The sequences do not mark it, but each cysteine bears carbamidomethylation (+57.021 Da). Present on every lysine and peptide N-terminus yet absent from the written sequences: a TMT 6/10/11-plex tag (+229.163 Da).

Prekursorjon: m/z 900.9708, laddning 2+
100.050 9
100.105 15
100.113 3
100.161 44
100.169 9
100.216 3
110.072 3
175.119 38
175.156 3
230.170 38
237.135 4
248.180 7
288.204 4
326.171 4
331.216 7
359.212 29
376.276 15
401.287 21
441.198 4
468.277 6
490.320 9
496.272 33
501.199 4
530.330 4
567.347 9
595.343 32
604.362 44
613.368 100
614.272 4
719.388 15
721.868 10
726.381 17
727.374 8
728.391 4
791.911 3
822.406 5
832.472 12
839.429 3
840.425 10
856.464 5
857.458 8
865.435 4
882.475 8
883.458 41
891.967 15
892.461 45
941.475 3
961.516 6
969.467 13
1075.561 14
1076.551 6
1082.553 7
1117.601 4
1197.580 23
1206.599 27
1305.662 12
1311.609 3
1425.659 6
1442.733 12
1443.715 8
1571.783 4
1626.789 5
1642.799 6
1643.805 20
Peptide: EHVMNEIDNNK (99%)
Elemental formula: C70[13C]8H127N19[15N]2O25S
Calculated monoisotopic mass: 1799.9242 Da
Backbone bonds with an ion: 10 of 10
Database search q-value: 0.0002
Organism: Rattus norvegicus
Neutral mass: 1799.927 Da
Identified fragments: 110.072 [immonium H] | 230.170 [tag ion] | 237.135 [internal HV] | 331.216 [a1] | 359.212 [b1] | 376.276 [y1] | 468.277 [a2] | 490.320 [y2] | 496.272 [b2] | 567.347 [a3] | 595.343 [b3] | 604.362 [y3] | 719.388 [y4] | 721.868 [y10++] | 726.381 [b4] | 822.406 [b5-H2O] | 832.472 [y5] | 840.425 [b5] | 891.967 [prec-H2O++] | 892.461 [prec-NH3++] | 941.475 [a6] | 961.516 [y6] | 969.467 [b6] | 1075.561 [y7] | 1082.553 [b7] | 1197.580 [b8] | 1206.599 [y8] | 1305.662 [y9] | 1311.609 [b9] | 1425.659 [b10] | 1442.733 [y10]

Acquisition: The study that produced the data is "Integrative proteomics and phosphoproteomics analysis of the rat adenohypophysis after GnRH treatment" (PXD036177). Organism: Rattus norvegicus. Sample conditions: material: adenohypophysis; multiplexed conditions: negative control and GnRH (gonadorelin) treated. enzyme=trypsin. Mass spectrometer Q Exactive HF, fragmentation HCD.